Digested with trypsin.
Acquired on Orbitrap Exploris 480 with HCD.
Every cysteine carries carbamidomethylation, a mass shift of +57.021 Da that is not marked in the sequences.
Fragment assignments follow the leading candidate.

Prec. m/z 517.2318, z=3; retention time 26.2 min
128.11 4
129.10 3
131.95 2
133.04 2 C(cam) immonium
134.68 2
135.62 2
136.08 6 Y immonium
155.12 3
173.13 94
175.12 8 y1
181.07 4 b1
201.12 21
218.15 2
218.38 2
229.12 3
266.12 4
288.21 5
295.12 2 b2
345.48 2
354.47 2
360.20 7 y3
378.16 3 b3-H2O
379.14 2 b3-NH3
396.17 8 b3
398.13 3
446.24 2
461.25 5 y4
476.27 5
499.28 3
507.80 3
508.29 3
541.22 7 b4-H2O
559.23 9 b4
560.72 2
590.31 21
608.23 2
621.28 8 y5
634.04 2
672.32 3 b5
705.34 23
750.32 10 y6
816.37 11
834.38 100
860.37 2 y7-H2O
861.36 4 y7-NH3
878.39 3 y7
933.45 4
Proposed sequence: (carb)-HNTYLQECTGQR (prob. 90%)
PTMs: carbamylation on the N-terminus | Elemental formula: C62H96N22O23S | Calculated monoisotopic mass: 1548.6739 Da | Error: -0.2 ppm | Intensity explained: 22% | Cleavages seen: 10 of 11 | Measured neutral mass: 1548.674 Da